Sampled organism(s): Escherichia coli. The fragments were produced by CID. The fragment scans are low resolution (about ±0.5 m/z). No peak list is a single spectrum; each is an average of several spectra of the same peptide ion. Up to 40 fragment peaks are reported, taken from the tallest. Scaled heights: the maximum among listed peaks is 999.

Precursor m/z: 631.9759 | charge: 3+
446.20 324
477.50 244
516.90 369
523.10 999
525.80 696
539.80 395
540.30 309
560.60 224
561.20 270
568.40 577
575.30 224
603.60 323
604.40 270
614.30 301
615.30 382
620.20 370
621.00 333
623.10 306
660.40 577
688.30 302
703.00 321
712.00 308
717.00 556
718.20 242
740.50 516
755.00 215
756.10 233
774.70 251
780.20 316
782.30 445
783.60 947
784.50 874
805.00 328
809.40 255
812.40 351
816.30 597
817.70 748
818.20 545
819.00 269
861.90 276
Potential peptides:
1) C[+39.9949]AISGHSMGGHGALIMALK: very strong
Theoretical neutral mass: 1892.9059 Da
Bonds covered: 10 of 18
Fragment matches: 568.40 b12(2+); 660.40 b14(2+); 717.00 b15(2+); 818.20 b17(2+); 740.50 y15(2+); 782.30 b16(2+); 539.80 b11(2+); 603.60 b13(2+); 712.00 y14(2+); 688.30 y6; 477.50 y9(2+); 575.30 y5